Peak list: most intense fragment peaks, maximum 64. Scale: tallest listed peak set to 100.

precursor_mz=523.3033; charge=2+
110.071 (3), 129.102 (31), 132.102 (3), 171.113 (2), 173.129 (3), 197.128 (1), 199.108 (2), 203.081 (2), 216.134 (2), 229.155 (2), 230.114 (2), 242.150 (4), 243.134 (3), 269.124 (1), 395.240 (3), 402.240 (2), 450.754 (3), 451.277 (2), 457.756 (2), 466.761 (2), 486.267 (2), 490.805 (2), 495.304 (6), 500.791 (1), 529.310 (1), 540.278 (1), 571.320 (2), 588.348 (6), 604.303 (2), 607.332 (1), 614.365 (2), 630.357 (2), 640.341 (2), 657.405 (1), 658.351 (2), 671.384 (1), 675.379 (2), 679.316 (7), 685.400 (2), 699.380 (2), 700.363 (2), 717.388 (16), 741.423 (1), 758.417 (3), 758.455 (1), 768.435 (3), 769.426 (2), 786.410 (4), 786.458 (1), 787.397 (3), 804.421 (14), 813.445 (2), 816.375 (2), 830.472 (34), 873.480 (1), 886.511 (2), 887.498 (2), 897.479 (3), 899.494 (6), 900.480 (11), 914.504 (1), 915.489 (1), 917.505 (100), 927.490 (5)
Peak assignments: y1 = 132.10, b2-NH3 = 199.11, b2 = 216.13, int(TQ) = 230.11, y2-H2O = 242.15, y2-NH3 = 243.13, b8 2+ = 457.76, int(SLER) = 486.27, y5-NH3 = 571.32, y5 = 588.35, b5 = 614.37, a6 = 657.41, b6 = 685.40, y6-H2O = 699.38, y6-NH3 = 700.36, y6 = 717.39, b7-H2O = 768.44, b7-NH3 = 769.43, y7-NH3 = 813.45, y7 = 830.47, a8 = 886.51, b8-NH3 = 897.48, y8-H2O = 899.49, y8-NH3 = 900.48, b8 = 914.50, y8 = 917.51
Putative peptide: KSLERATQL
Probability correct: 0.99
Mods: none
Elemental formula: C44H80N14O15
Monoisotopic mass: 1044.5928 Da
Explained intensity: 63%
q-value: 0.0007
From protein: COMM domain-containing protein 3 (COMMD3, Q9UBI1)
Position in protein: 187-195
Taxon: Homo sapiens
Measured neutral mass: 1044.592 Da

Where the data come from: The material is from Homo sapiens. Sample details: material: lung tumor tissue; clinical group: non-small cell lung carcinoma; extract: MHC class I immunoprecipitation (W6/32), eluted peptides. Sample preparation did not include digestion with a protease. The mass spectrometer was orbitrap.